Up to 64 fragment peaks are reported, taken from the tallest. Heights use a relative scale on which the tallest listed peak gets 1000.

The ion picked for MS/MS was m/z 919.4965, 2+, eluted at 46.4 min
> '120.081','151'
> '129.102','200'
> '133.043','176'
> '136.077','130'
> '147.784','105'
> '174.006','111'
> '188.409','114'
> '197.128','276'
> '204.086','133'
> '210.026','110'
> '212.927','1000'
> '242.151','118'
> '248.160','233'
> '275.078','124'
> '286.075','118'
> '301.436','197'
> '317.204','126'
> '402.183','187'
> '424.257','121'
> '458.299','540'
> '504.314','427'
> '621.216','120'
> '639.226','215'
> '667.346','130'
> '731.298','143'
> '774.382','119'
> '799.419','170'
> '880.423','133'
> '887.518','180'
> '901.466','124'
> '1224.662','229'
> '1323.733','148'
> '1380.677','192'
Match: IQC[+57.0215]LVEHASLTQPLTK
Confidence: 0.99
Bond coverage: 7 of 15 | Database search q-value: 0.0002 | Protein's organism: Danio rerio | Measured neutral mass: 1836.978 Da
Labelled peaks: 458.299: y4, 248.160: y2, 1224.662: y11, 129.102: y1-H2O, 402.183: b3, 887.518: y8, 133.043: imm. C(cam), 1323.733: y12, 242.151: b2

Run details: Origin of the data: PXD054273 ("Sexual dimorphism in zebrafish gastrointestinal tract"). The origin of the sample is Danio rerio. Recorded for this sample: material: gastrointestinal tract. Digestion: trypsin. Spectra were acquired by HCD fragmentation; the instrument was Q Exactive HF.